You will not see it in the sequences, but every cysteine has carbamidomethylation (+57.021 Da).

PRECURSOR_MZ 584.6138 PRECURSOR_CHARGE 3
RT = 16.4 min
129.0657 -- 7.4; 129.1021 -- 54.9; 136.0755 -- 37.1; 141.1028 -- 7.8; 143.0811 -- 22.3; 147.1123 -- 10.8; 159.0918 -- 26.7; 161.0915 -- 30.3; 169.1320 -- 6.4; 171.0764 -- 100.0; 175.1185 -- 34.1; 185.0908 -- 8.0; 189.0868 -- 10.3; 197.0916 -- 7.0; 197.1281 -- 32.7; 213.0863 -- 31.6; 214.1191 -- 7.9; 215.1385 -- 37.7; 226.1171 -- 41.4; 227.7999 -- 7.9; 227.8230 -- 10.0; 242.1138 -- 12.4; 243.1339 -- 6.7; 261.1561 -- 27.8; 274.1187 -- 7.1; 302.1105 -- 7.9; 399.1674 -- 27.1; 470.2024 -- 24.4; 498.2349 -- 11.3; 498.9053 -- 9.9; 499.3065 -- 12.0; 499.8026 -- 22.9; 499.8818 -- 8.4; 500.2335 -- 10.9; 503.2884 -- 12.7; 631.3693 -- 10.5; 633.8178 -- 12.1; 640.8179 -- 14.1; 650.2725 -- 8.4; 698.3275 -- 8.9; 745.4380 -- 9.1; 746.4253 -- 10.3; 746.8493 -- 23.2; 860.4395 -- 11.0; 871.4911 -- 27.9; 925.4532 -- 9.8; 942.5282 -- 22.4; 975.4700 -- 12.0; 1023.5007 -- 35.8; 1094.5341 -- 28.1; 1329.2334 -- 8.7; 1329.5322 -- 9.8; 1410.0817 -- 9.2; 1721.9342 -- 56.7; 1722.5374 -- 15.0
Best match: STAPDWAYNDKEINK
Match probability: 99%
Molecular formula: C77H114N20O27; Matched intensity: 48%; Bond coverage: 11 of 14; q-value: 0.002; Source protein: Hydroxamate siderophore receptor FhuE (fhuE, P16869); Location: 295-309; Protein's organism: Escherichia coli; Stretches of unproven order: S1-T2, N9-D10, E12-I13
Identified fragments: y1-H2O (129.1021); Y immonium (136.0755); y1 (147.1123); W immonium (159.0918); a2 (161.0915); b2-H2O (171.0764); b2 (189.0868); b3-H2O (242.1138); y2 (261.1561); internal PDW (399.1674); internal APDW (470.2024); y12³⁺ (498.2349); y4 (503.2884); y5 (631.3693); y10²⁺ (640.8179); y11²⁺ (698.3275); y12²⁺ (746.8493); y7 (860.4395); y8 (1023.5007); y9 (1094.5341)

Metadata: Organism of origin: Escherichia coli. Sample details: strain: JW0336 (Keio collection, lacI deletion); material: affinity-purified Pdu microcompartments; treatment: L-arabinose induction; dose: 0.4% L-arabinose; time: 1 h induction; medium: M9 minimal medium with 0.2% glucose; extract: SDS-PAGE gel band tryptic digest; method: nanoLC C18, solariX XR FT-ICR, HCD MS/MS. Proteins were digested with trypsin. Tandem mass spectra were obtained by HCD.